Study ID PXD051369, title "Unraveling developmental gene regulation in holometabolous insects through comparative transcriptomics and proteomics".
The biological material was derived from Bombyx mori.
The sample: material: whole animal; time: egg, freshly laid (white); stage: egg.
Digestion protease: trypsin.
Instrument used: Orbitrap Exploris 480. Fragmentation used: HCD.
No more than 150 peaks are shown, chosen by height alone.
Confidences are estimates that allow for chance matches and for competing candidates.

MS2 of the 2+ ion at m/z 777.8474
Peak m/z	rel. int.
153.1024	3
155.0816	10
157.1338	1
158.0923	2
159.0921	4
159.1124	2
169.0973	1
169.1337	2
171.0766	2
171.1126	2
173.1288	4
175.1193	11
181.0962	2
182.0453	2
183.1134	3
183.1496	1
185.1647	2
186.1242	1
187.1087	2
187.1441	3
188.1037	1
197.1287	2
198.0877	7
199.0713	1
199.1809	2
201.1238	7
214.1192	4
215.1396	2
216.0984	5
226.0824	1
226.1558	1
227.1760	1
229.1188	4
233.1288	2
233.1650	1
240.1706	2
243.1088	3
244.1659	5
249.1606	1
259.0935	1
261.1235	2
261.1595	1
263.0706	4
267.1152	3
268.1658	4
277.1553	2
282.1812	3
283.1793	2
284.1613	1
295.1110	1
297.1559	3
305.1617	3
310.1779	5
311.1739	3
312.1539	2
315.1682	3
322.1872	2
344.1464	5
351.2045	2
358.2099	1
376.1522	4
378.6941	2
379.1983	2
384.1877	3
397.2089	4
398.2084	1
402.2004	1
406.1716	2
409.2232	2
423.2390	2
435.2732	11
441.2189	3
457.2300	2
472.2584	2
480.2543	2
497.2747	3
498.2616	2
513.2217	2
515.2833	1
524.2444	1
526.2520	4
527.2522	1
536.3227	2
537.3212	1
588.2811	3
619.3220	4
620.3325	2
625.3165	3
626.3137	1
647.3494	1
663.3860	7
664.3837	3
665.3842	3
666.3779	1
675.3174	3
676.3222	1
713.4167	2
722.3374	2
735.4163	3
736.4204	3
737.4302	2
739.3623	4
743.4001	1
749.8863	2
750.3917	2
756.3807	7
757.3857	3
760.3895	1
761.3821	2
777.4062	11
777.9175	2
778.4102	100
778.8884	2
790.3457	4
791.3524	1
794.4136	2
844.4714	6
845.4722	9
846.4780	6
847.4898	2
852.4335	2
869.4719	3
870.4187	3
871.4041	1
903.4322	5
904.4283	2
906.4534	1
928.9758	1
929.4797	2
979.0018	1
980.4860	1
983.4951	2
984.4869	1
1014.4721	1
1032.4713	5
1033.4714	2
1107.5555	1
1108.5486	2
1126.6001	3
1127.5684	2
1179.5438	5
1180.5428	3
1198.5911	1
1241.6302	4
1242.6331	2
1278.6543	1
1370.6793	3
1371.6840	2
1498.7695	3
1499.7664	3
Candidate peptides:
1. LDM[Oxidation]FELDSFMYK [highly likely]
Chemical formula: C71H103N13O22S2
Monoisotopic mass: 1553.6782 Da
Precursor mass error: +1.3 ppm
Intensity explained: 12%
Cleavages seen: 9 of 11
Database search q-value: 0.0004
Residues the ladder does not order: L1-D2, Y11-K12
Assignments: 201.1238 = a2; 903.4322 = y7; 1032.4713 = y8; 1179.5438 = y9; 310.1779 = y2; 229.1188 = b2; 376.1522 = b3; 790.3457 = y6; 675.3174 = y5; 441.2189 = y3; 1180.5428 = y9 iso1; 588.2811 = y4; 1033.4714 = y8 iso1; 904.4283 = y7 iso1; 312.1539 = b3-CH4SO; 791.3524 = y6 iso1; 1014.4721 = y8-H2O; 676.3222 = y5 iso1